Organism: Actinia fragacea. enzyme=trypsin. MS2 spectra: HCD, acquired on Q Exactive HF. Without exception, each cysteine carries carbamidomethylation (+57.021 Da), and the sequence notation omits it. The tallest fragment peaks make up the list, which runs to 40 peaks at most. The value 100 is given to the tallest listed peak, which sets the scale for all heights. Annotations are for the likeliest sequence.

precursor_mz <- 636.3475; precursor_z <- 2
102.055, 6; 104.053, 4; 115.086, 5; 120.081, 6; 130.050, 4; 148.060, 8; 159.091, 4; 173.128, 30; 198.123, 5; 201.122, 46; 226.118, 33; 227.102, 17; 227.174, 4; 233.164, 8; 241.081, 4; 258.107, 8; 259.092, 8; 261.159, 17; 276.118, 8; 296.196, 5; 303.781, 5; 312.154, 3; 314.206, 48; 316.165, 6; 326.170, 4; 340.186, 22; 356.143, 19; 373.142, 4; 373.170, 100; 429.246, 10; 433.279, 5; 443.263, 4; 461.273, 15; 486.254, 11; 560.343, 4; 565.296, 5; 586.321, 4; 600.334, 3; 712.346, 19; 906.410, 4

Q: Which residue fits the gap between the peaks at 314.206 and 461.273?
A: Measured gap 147.067 versus residue mass 147.068: a match to phenylalanine (F).

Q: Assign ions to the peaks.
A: 148.06 y_1 +E; 276.12 y_2 +Q; 373.17 y_3 +P; 486.25 y_4 +L; 712.35 y_6 +PE; 201.12 b_2 +SI; 314.21 b_3 +L; 461.27 b_4 +F; 560.34 b_5 +V; 130.05 y_1-H2O; 258.11 y_2-H2O; 259.09 y_2-NH3; 356.14 y_3-NH3; 296.20 b_3-H2O; 443.26 b_4-H2O; 173.13 a_2; 433.28 a_4; 198.12 int(PQ-CO); 226.12 int(PQ); 227.10 int(PE); 227.17 int(IL); 233.16 int(LF-CO); 261.16 int(LF); 326.17 int(VPE); 340.19 int(PEL); 565.30 int(PELPQ); 102.06 E immonium; 120.08 F immonium

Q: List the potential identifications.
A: SILFVPELPQE (firm, 99%)

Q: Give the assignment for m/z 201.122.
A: m/z 201.122: b_2, the first 2 residues (SI), charge 1+.

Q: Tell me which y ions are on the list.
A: y1, y2, y3, y4 and y6.

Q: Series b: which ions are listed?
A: b2, b3, b4 and b5.

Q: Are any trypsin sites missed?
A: There are none.